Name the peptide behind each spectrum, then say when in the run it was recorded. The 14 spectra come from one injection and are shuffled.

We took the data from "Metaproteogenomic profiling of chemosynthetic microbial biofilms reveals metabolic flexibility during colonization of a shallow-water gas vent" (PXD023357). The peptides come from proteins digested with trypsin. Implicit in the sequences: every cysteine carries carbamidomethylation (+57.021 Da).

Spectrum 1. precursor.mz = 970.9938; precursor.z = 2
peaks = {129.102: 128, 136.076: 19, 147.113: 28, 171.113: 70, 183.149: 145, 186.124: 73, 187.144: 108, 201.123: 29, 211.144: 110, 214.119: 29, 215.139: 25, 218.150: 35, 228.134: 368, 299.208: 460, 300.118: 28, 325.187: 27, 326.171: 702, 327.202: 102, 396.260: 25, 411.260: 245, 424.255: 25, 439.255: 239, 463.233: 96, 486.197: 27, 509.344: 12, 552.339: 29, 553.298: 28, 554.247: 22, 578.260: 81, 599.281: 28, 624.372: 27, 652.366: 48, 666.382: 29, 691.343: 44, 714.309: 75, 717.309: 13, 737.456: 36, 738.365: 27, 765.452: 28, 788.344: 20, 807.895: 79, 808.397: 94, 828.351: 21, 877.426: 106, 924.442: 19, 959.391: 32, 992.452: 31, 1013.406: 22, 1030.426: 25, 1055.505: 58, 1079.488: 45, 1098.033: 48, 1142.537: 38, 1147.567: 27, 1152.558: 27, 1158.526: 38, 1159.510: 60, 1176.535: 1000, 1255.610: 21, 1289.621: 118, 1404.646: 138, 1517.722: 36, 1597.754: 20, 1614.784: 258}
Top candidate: IGGVPLDIPSDWLDNMAK
Confidence: 99%
Annotated peaks:
129.102  y1-H2O
147.113  y1
171.113  b2
183.149  internal PL-CO
201.123  y2-NH3
211.144  internal PL
214.119  internal GGV
218.150  y2
228.134  b3
299.208  a4
300.118  internal PSD
326.171  internal PLD
327.202  b4
396.260  a5
424.255  b5
439.255  internal PLDI
463.233  y4
486.197  internal PSDW
578.260  y5
599.281  internal PSDWL
624.372  a7
652.366  b7
691.343  y6
714.309  internal PSDWLD
737.456  a8
765.452  b8
807.895  y14²⁺
808.397  y14²⁺ iso1
877.426  y7
992.452  y8
1079.488  y9
1158.526  y10-H2O
1159.510  y10-NH3
1176.535  y10
1289.621  y11
1404.646  y12
1517.722  y13
1597.754  y14-NH3
1614.784  y14
RT (min): 149.2

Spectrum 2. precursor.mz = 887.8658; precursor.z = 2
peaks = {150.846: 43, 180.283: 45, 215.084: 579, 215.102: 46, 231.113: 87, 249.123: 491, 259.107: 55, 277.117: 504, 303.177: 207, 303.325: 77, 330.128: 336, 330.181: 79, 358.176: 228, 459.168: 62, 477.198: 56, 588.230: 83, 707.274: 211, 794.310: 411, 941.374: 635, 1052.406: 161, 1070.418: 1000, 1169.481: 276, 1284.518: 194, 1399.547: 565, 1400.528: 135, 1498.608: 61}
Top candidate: EFVDDVEFSCEDAGR
Confidence: 99%
Annotated peaks:
215.102  internal VD
249.123  a2
259.107  b2-H2O
277.117  b2
303.177  y3
330.128  internal VDD
358.176  b3-H2O
459.168  internal DDVE
477.198  internal FVDD
588.230  b5-H2O
707.274  y6
794.310  y7
941.374  y8
1052.406  y9-H2O
1070.418  y9
1169.481  y10
1284.518  y11
1399.547  y12
1498.608  y13
RT (min): 99.8

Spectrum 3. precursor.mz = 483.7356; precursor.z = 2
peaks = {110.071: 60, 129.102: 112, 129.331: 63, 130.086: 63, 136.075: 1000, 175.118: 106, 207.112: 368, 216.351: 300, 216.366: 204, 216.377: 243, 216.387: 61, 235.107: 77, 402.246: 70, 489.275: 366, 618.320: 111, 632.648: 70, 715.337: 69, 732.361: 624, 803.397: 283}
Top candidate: YANESGVAR
Confidence: 99%
Annotated peaks:
136.075  immonium Y
175.118  y1
207.112  a2
235.107  b2
402.246  y4
489.275  y5
618.320  y6
715.337  y7-NH3
732.361  y7
803.397  y8
RT (min): 28.8

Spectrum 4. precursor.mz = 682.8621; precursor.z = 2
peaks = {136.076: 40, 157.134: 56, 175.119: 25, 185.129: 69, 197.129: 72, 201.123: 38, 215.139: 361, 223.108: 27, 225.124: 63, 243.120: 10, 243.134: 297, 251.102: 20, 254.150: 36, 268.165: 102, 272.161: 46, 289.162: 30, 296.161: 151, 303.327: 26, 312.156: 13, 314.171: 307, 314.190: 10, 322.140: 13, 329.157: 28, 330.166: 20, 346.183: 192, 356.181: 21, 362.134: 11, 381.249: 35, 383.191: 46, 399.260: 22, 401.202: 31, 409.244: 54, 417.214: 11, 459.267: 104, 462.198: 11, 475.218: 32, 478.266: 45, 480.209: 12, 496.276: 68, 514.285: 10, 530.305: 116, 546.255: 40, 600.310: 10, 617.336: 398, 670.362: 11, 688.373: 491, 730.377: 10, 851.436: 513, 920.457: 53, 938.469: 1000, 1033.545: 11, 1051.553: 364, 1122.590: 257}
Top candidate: ELALSYASAIGGGR
Confidence: 99%
Annotated peaks:
136.076  immonium Y
157.134  internal LA-CO
175.119  y1
185.129  internal LA
201.123  internal LS
215.139  a2
223.108  internal SY-CO
225.124  b2-H2O
243.134  b2
251.102  internal SY
254.150  internal ALS-H2O
272.161  internal ALS
289.162  y3
296.161  b3-H2O
314.171  b3
322.140  internal SYA
329.157  y4-NH3
346.183  y4
409.244  b4-H2O
417.214  y9-H2O²⁺
459.267  y5
496.276  b5-H2O
514.285  b5
530.305  y6
600.310  y7-NH3
617.336  y7
670.362  y8-H2O
688.373  y8
730.377  b7-H2O
851.436  y9
920.457  y10-H2O
938.469  y10
1033.545  y11-H2O
1051.553  y11
1122.590  y12
RT (min): 112.8

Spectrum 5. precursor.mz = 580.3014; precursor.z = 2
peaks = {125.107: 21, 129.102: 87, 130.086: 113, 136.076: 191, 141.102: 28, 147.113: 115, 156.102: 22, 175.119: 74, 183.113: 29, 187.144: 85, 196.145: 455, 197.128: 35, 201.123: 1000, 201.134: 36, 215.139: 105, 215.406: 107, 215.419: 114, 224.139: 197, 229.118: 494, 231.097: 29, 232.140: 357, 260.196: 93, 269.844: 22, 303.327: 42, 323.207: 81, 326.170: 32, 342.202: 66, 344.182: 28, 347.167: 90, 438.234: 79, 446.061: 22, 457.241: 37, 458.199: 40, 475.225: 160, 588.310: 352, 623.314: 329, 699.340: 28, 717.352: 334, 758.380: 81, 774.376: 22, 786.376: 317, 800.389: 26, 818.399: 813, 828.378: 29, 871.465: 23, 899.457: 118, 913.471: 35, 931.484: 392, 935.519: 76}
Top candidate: DILTEIQDGR
Confidence: 99%
Annotated peaks:
175.119  y1
187.144  internal LT-CO
197.128  internal LT-H2O
201.123  a2
215.139  internal LT
229.118  b2
231.097  internal TE
232.140  y2
326.170  internal LTE-H2O
342.202  b3
344.182  internal LTE
347.167  y3
457.241  y8-H2O²⁺
458.199  y4-NH3
475.225  y4
588.310  y5
699.340  y6-H2O
717.352  y6
800.389  y7-H2O
818.399  y7
913.471  y8-H2O
931.484  y8
RT (min): 112.8

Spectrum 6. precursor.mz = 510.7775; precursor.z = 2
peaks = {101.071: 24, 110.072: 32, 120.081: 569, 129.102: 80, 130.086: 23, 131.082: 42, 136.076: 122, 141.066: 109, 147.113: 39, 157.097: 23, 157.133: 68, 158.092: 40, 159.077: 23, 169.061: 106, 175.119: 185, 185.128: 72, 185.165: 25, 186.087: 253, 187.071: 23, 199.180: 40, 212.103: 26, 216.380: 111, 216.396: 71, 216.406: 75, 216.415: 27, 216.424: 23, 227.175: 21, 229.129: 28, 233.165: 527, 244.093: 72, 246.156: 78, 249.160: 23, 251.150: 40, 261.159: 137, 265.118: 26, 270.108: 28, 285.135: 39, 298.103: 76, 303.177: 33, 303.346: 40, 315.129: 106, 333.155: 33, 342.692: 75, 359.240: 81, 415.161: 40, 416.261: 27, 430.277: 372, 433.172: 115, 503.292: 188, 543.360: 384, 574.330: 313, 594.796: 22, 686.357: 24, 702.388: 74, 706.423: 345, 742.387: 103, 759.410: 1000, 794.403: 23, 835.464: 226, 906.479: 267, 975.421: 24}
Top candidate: ANEYIAIAR
Confidence: 99%
Annotated peaks:
136.076  immonium Y
158.092  a2
169.061  b2-NH3
175.119  y1
186.087  b2
229.129  y2-NH3
246.156  y2
298.103  b3-NH3
315.129  b3
359.240  y3
430.277  y4
543.360  y5
706.423  y6
835.464  y7
RT (min): 69.1

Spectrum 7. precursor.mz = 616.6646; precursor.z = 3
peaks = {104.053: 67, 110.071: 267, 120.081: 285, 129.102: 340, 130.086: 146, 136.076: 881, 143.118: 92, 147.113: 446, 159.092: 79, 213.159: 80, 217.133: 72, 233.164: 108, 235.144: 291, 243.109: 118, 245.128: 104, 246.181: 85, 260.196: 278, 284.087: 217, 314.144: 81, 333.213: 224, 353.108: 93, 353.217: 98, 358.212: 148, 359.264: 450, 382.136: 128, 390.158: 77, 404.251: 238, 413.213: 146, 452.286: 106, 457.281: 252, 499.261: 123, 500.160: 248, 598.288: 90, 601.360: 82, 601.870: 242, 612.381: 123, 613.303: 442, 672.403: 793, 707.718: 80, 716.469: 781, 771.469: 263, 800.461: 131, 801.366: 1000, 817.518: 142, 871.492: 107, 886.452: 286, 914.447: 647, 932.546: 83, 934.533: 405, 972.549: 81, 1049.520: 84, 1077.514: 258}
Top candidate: RLNDNMGIYVANQVIK
Confidence: 99%
Annotated peaks:
104.053  immonium M
129.102  y1-H2O
130.086  y1-NH3
136.076  immonium Y
147.113  y1
213.159  internal VI
243.109  internal NQ
260.196  y2
314.144  internal ANQ
359.264  y3
413.213  internal VANQ
499.261  b4
601.360  y5
613.303  b5
672.403  y6
771.469  y7
801.366  b7
886.452  a8
914.447  b8
934.533  y8
1049.520  a9
1077.514  b9
RT (min): 117.9

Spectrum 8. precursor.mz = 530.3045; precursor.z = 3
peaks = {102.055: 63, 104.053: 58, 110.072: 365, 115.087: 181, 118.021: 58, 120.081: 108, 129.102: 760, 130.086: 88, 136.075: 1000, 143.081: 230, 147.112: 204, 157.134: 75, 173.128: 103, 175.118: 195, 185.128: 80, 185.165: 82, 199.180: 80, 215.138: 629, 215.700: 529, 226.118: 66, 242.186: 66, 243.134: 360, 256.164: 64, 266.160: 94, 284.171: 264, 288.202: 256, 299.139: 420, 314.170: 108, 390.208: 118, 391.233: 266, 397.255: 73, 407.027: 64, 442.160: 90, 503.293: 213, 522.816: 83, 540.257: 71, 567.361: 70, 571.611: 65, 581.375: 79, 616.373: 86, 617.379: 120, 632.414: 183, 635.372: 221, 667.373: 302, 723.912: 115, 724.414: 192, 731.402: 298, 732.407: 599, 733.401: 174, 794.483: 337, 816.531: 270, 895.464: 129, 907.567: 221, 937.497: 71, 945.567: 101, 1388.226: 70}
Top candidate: AAIAM[Oxidation]AHLGGIGIIHK
Confidence: 99%
Annotated peaks:
104.053  immonium M
110.072  immonium H
115.087  a2
129.102  y1-H2O
130.086  y1-NH3
143.081  b2
147.112  y1
256.164  b3
266.160  y2-H2O
284.171  y2
397.255  y3
522.816  y10²⁺
567.361  y5
635.372  y13-CH4SO²⁺
667.373  y13²⁺
723.912  y14²⁺
724.414  y14²⁺ iso1
794.483  y8
907.567  y9
Further peaks fit a co-eluting peptide: YYDLLSQR, 2+, precursor 529.27. Ions: y1 175.118, y3 390.208, b3 442.160, y4 503.293, y5 616.373, y6 731.402
RT (min): 86.8

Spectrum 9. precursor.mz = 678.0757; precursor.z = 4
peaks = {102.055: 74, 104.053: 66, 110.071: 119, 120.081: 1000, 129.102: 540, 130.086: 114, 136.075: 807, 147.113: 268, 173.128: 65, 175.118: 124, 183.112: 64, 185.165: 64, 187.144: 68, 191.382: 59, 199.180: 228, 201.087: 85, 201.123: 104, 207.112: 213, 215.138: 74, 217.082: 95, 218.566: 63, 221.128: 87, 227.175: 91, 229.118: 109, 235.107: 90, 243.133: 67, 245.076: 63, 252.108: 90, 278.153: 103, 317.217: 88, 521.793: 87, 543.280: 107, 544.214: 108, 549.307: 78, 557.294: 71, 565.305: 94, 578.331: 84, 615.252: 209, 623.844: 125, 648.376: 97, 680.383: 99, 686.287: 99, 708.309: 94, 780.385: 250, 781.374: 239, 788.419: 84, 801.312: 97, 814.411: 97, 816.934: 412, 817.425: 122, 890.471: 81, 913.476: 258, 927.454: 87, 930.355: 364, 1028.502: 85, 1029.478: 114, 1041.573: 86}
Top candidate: HNEYAADEFGSELGGKENLVSALMK
Confidence: 99%
Annotated peaks:
102.055  immonium E
104.053  immonium M
110.071  immonium H
120.081  immonium F
129.102  y1-H2O
130.086  y1-NH3
136.075  immonium Y
147.113  y1
207.112  internal YA-CO
215.138  internal EL-CO
217.082  internal SE
235.107  internal YA
243.133  internal EL
245.076  internal DE
252.108  b2
278.153  y2
544.214  b4
549.307  y5
615.252  b5
623.844  y12²⁺
648.376  y6
680.383  y13²⁺
686.287  b6
788.419  y15²⁺
801.312  b7
816.934  y16²⁺
890.471  y17²⁺
930.355  b8
RT (min): 131.1

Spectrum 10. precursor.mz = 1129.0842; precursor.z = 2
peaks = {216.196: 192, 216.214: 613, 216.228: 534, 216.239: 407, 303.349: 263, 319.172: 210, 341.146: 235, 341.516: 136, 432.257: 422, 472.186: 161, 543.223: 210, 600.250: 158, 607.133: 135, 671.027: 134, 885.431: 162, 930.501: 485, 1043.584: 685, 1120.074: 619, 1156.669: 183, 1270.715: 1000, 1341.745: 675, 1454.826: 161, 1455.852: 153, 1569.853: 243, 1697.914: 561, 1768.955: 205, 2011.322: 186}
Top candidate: QTAGMAGADLANIINEAALLSGR
Confidence: 99%
Annotated peaks:
319.172  y3
341.146  b4-NH3
432.257  y4
472.186  b5-NH3
543.223  b6-NH3
600.250  b7-NH3
930.501  y9
1043.584  y10
1120.074  prec-H2O²⁺
1156.669  y11
1270.715  y12
1341.745  y13
1454.826  y14
1569.853  y15
1697.914  y17
1768.955  y18
RT (min): 155.4

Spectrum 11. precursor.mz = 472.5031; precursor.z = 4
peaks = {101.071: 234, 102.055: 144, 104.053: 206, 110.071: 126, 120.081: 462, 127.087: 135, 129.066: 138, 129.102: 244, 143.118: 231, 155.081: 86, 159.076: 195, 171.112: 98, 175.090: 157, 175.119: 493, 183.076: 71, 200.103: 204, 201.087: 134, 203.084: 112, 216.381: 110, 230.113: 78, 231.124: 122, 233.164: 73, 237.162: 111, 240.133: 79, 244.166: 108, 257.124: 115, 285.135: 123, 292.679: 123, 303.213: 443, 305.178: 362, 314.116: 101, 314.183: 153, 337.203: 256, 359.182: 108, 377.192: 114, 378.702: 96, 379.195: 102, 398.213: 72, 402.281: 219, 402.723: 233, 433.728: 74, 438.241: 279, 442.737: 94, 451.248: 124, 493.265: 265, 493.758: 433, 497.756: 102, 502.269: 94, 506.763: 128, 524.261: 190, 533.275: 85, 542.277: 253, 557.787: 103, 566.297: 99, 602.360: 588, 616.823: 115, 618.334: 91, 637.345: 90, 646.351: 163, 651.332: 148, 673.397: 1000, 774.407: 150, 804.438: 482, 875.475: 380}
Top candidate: EKHFITGAQAMAEAVKR
Confidence: 99%
Annotated peaks:
101.071  immonium Q
102.055  a1
104.053  immonium M
110.071  immonium H
120.081  immonium F
129.066  internal GA
143.118  internal AV-CO
159.076  internal TG
171.112  internal AV
175.090  internal AM-CO
175.119  y1
183.076  internal AE-H2O
200.103  internal AQ
201.087  internal AE
203.084  internal AM
230.113  internal TGA
237.162  y4²⁺
240.133  b2-H2O
257.124  internal GAQ
285.135  internal HF
292.679  y5-H2O²⁺
303.213  y2
337.203  y6²⁺
377.192  b3-H2O
378.702  b6²⁺
398.213  b7-H2O²⁺
402.281  y3
402.723  y7²⁺
433.728  b8-H2O²⁺
438.241  y8²⁺
442.737  b8²⁺
493.265  y9-H2O²⁺
493.758  y9-NH3²⁺
497.756  b9-H2O²⁺
502.269  y9²⁺
506.763  b9²⁺
524.261  b4-H2O
533.275  b10-H2O²⁺
542.277  b4
557.787  y11-NH3²⁺
566.297  y11²⁺
602.360  y5
616.823  y12²⁺
637.345  b5-H2O
673.397  y6
804.438  y7
875.475  y8
RT (min): 70.9

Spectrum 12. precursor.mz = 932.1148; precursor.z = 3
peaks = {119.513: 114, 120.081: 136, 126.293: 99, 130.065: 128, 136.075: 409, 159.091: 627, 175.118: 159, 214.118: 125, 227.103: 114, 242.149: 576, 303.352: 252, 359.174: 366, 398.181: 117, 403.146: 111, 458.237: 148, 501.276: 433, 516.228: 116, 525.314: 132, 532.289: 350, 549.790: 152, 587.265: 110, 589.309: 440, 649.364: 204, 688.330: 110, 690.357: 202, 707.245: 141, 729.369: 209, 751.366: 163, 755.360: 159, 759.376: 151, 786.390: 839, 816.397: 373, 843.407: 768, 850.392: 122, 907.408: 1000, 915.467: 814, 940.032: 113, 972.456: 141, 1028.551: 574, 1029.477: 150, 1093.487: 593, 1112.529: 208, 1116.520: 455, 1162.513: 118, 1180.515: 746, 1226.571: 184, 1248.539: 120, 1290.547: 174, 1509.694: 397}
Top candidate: M[Oxidation]RLENVGVLSAEDALSWGCTGPM[Oxidation]LR
Confidence: 99%
Annotated peaks:
159.091  immonium W
175.118  y1
214.118  internal NV
403.146  internal SAED
458.237  b8²⁺
525.314  y5-CH4SO
532.289  y4
589.309  y5
690.357  y6
751.366  b14²⁺
759.376  b6
786.390  y7-CH4SO
816.397  b7
843.407  y8-CH4SO
850.392  y7
907.408  y8
915.467  b8
1028.551  b9
1093.487  y9
1116.520  y21-NH3²⁺
1162.513  y10-H2O
1180.515  y10
RT (min): 134.2

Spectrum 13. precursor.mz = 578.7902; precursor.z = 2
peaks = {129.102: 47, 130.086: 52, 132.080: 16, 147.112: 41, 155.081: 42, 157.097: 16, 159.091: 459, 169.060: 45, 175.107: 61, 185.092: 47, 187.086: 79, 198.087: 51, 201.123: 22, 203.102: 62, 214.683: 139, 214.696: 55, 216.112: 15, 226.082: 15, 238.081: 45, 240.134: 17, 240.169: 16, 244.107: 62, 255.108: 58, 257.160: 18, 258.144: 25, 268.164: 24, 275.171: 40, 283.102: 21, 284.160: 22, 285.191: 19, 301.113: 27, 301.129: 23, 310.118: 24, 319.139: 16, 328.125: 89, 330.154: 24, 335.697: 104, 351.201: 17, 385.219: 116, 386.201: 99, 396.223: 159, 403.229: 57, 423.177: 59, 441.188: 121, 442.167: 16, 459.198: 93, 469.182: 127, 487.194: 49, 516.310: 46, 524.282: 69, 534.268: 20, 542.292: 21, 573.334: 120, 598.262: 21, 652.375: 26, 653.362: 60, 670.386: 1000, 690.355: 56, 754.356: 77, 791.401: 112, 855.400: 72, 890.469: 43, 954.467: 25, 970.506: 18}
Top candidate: EGGGWPGIQQK
Confidence: 99%
Annotated peaks:
129.102  y1-H2O
130.086  y1-NH3
147.112  y1
155.081  internal PG
159.091  immonium W
169.060  b2-H2O
216.112  internal GW-CO
226.082  b3-H2O
244.107  internal GW
257.160  y2-H2O
258.144  y2-NH3
268.164  internal PGI
275.171  y2
283.102  b4-H2O
301.113  b4
301.129  internal GGW
335.697  y6²⁺
385.219  y3-H2O
386.201  y3-NH3
396.223  internal PGIQ
403.229  y3
459.198  a5
469.182  b5-H2O
487.194  b5
516.310  y4
524.282  internal PGIQQ
573.334  y5
653.362  y6-NH3
670.386  y6
754.356  b8
970.506  y9
RT (min): 65.2

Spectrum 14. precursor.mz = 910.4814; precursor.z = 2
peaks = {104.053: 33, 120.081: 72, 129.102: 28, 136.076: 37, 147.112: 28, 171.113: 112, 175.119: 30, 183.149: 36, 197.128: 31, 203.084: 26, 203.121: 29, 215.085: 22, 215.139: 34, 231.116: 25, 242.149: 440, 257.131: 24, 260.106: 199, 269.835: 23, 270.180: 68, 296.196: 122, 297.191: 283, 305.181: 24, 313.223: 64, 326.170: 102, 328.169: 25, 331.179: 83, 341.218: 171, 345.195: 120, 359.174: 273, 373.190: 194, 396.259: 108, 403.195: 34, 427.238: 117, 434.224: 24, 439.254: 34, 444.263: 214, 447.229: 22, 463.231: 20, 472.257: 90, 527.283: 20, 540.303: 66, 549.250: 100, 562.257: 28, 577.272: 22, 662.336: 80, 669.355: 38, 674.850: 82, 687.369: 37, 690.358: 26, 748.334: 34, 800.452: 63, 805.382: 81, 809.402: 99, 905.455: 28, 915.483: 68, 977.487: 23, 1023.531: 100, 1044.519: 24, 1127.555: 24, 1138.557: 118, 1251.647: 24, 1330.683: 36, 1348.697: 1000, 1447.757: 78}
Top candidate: LGAMVPLDLTFIDETGK
Confidence: 99%
Annotated peaks:
104.053  immonium M
120.081  immonium F
129.102  y1-H2O
147.112  y1
171.113  b2
197.128  internal VP
203.084  internal AM
203.121  internal MV-CO
215.139  internal LT
231.116  internal MV
242.149  b3
260.106  internal GAM
305.181  y3
326.170  internal PLD
328.169  internal MVP
345.195  a4
359.174  internal GAMV
373.190  b4
434.224  y4
439.254  internal PLDL
444.263  a5
472.257  b5
540.303  internal PLDLT
549.250  y5
662.336  y6
674.850  y12²⁺
687.369  internal PLDLTF
809.402  y7
1023.531  y9
1138.557  y10
1251.647  y11
1330.683  y12-H2O
1348.697  y12
1447.757  y13
RT (min): 147.3